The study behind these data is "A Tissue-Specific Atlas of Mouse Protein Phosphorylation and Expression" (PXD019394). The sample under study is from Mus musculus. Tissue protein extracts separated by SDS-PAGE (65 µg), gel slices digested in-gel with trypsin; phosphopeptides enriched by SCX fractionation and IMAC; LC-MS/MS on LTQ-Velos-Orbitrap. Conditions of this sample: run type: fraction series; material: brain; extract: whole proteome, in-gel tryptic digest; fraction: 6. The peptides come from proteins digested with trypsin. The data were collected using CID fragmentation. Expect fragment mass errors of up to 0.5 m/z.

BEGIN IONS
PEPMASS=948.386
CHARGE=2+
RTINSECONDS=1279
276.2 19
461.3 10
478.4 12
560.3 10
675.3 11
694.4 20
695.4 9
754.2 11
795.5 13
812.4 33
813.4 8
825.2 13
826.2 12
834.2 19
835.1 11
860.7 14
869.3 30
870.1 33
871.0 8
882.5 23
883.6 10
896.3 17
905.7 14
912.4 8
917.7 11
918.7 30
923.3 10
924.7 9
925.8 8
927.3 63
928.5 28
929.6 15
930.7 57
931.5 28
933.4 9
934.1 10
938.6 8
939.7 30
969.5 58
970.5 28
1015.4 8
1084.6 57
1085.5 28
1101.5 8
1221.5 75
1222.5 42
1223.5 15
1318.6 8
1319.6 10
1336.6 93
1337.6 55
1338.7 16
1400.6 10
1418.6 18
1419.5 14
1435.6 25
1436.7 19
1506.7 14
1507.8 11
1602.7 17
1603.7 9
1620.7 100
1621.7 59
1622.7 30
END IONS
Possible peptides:
- SAAC[Carbamidomethyl]AVDHDSSTSESDTR [99%]
Molecular formula: C71H114N24O35S | Share of listed intensity explained: 72% | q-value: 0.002 | Protein's organism: Mus musculus | Precursor neutral mass: 1894.757 Da | Peptide ends: one end was not made by the enzyme
Annotated peaks: {"276.2": "y2", "478.4": "y4", "694.4": "y6", "795.5": "y7", "882.5": "y8", "969.5": "y9", "1084.6": "y10", "1221.5": "y11", "1336.6": "y12", "1435.6": "y13", "1506.7": "y14", "869.3": "y16^2", "461.3": "b5", "560.3": "b6", "675.3": "b7", "812.4": "b8", "927.3": "b9", "1101.5": "b11", "1418.6": "b14", "1620.7": "b16", "1318.6": "y12-18", "1319.6": "y12-17", "1400.6": "b14-18", "1602.7": "b16-18", "939.7": "precursor-18^2", "695.4": "y6 iso1", "813.4": "b8 iso1", "883.6": "y8 iso1", "928.5": "b9 iso1", "970.5": "y9 iso1", "1085.5": "y10 iso1", "1222.5": "y11 iso1", "1337.6": "y12 iso1", "1419.5": "b14 iso1", "1436.7": "y13 iso1", "1507.8": "y14 iso1", "1603.7": "b16-18 iso1", "1621.7": "b16 iso1"}